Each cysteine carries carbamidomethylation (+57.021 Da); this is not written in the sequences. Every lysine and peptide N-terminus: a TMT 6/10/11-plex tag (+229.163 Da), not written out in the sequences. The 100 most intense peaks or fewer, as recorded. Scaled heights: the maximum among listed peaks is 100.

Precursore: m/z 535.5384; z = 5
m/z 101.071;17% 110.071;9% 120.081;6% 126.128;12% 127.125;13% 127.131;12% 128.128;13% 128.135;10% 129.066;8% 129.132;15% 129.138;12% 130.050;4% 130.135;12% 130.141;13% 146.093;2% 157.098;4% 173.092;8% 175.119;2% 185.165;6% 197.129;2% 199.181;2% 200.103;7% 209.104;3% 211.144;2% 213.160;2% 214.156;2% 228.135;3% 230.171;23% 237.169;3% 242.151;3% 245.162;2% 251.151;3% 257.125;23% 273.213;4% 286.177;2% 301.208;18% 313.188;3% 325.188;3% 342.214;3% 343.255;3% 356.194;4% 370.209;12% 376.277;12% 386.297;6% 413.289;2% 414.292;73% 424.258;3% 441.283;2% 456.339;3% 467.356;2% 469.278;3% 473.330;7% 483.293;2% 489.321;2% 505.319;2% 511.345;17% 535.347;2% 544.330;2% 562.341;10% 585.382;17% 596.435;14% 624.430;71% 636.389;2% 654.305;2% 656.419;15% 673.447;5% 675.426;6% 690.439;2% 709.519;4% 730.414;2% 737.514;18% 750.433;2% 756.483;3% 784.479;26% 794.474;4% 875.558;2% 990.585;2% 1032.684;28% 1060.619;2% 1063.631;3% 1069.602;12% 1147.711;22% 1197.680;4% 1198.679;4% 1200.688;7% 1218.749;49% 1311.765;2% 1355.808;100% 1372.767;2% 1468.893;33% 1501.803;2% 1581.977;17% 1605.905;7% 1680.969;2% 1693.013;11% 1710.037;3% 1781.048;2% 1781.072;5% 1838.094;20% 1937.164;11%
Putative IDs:
* ALPLIVGAQLIHADKLGEK: very high, 99%
Explained intensity: 80%
Bond coverage: 18 of 18
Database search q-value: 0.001
Residues whose order the peaks leave open: none
Peak annotations: y1 (376.28); y2 (505.32); y3 (562.34); y4 (675.43); y5 (1032.68); y6 (1147.71); y7 (1218.75); y8 (1355.81); y9 (1468.89); y10 (1581.98); y11 (1710.04); y12 (1781.07); y13 (1838.09); y14 (1937.16); b1 (301.21); b2 (414.29); b3 (511.35); b4 (624.43); b5 (737.51); y3-H2O (544.33); y11-NH3 (1693.01); a1 (273.21); a2 (386.30); a4 (596.44); a5 (709.52); internal-GA (129.07); internal-VG (157.10); internal-IV-CO (185.17); internal-AQ (200.10); internal-HA (209.10); internal-LP (211.14); internal-IV (213.16); internal-QL-CO (214.16); internal-VGA (228.14); internal-QL (242.15); internal-IH (251.15); internal-GAQ (257.13); internal-AQL (313.19); internal-VGAQ (356.19); internal-GAQL (370.21); immonium Q (101.07); immonium H (110.07); tag ion (230.17); reporter ion (126.13); reporter ion (127.13); reporter ion (127.13); reporter ion (128.13); reporter ion (128.14); reporter ion (129.13); reporter ion (129.14); reporter ion (130.14); reporter ion (130.14)

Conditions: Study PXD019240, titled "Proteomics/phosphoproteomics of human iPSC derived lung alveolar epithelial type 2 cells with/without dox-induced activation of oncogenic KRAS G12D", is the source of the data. Derived from Homo sapiens. The sample: strain: iPSC line with NKX2-1 GFP and SFTPC tdTomato reporters; material: iPSC-derived alveolar epithelial type 2 cells; genotype: doxycycline-inducible KRAS G12D in AAVS1; extract: whole proteome; tmt mix: doxycycline vs vehicle. Proteolysis was carried out with trypsin. MS instrument: Q Exactive HF-X. Multiply charged fragments may be listed at their singly charged m/z, since the data were charge-deconvoluted.